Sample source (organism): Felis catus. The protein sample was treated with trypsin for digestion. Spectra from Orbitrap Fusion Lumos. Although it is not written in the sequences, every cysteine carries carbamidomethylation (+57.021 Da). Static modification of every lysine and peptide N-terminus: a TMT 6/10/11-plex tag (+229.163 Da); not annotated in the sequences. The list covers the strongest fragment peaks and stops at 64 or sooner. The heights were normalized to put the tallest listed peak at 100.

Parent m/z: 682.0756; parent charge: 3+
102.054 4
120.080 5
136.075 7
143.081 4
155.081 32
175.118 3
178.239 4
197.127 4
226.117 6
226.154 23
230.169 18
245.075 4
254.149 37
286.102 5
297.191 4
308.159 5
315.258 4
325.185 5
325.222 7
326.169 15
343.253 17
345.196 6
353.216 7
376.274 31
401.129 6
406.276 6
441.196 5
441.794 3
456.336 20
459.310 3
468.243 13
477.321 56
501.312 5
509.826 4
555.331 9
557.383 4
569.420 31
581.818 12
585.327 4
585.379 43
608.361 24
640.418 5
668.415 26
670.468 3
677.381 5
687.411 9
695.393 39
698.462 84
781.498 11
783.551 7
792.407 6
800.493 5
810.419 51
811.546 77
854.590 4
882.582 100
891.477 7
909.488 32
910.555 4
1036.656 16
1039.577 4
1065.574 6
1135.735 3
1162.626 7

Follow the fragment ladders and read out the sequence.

From precursor m/z 682.0756 and charge 3+, the neutral mass comes to 2043.205 Da.

Reading the y ions from the C-terminus, with water plus a proton (19.018) as the start:
y1 376.274: +357.256 = K(+229.16)
y2 477.321: +101.047 = T
y3 608.361: +131.040 = M
y4 695.393: +87.032 = S
y5 810.419: +115.026 = D
y6 909.488: +99.069 = V
y ion 1065.574: +156.086 = perhaps R, or G + V (order unknown)
y ion 1162.626: +97.052 = P
Gap from the last y ion to MH+: 881.59 = a gap, not read here

b ladder, read from the N-terminal end, beginning with a proton (1.007):
b1 343.253: +342.246 = L/I with the terminal +229.16
b2 456.336: +113.083 = L/I
b3 585.379: +129.043 = E
b4 698.462: +113.083 = L/I
b5 811.546: +113.084 = L/I
b6 882.582: +71.036 = A
b8 1036.656: +154.074 = perhaps G + P (order unknown)

From b 1036.656, y 1065.574 and the neutral mass: 57.01 = G
From b 1036.656, y 909.488 and the neutral mass: 99.08 = V

Answer: the peptide is ILELLAPGVVDSMTK, with calculated mass 2043.206 Da. The masses do not tell L from I, so that choice is not read from the ladders.

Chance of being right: 99%
Fragment assignments: [(376.274, "y1"), (477.321, "y2"), (608.361, "y3"), (695.393, "y4"), (810.419, "y5"), (909.488, "y6"), (1065.574, "y8"), (1162.626, "y9"), (581.818, "y9 2+"), (343.253, "b1"), (456.336, "b2"), (585.379, "b3"), (698.462, "b4"), (811.546, "b5"), (882.582, "b6"), (1036.656, "b8"), (459.310, "y2-H2O"), (677.381, "y4-H2O"), (792.407, "y5-H2O"), (891.477, "y6-H2O"), (315.258, "a1"), (557.383, "a3"), (670.468, "a4"), (783.551, "a5"), (854.590, "a6"), (155.081, "int. PG"), (226.117, "int. APG"), (254.149, "int. PGV"), (325.185, "int. APGV"), (353.216, "int. PGVV"), (468.243, "int. PGVVD"), (102.054, "immonium E"), (230.169, "whole tag")]